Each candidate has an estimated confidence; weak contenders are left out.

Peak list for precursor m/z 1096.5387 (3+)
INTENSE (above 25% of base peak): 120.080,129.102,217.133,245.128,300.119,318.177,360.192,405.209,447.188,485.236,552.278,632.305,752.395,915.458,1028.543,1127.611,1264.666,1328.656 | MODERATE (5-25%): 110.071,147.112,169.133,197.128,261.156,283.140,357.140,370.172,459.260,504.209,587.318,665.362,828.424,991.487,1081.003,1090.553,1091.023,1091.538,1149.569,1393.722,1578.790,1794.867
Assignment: FPSDGKPVYVQFGATDADQHVLYSIFSGNK
Chance of being right: 99%
Alternative assignments: none close
Monoisotopic mass: 3286.5935 Da
Error: +0.2 ppm
Intensity explained: 93%
Backbone bonds with an ion: 20 of 29
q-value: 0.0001
Observed mass: 3286.594 Da
Order not fixed by the main ion series: F1-P2, S3-D4, P7-V8, Q11-A14, T15-D16, A17-Q19
Matched peaks: b6 = 632.305, y9 = 1028.543, internal-PSDGK = 485.236, y8 = 915.458, y5 = 552.278, y7 = 752.395, y4 = 405.209, y1-H2O = 129.102, internal-PVY = 360.192, y10 = 1127.611, b4 = 447.188, y24(2+) = 1328.656, b2 = 245.128, internal-PSD = 300.119, y3 = 318.177, a2 = 217.133, immonium F = 120.080, y11 = 1264.666, b10 = 1090.553, internal-PV = 197.128, y6 = 665.362, immonium H = 110.071, internal-PVYV = 459.260, b9 = 991.487, y20-NH3(2+) = 1091.023, b20(2+) = 1081.003, internal-PV-CO = 169.133, y1 = 147.112, y16 = 1794.867, internal-PSDG = 357.140, y2 = 261.156, b8 = 828.424, internal-PVYVQ = 587.318, b5 = 504.209, y14 = 1578.790

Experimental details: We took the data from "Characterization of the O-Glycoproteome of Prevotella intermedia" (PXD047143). Biological source: Prevotella intermedia ATCC 25611 = DSM 20706. Recorded for this sample: strain: ATCC 25611. Proteins were cut into peptides with trypsin. MS instrument: Orbitrap Fusion Lumos.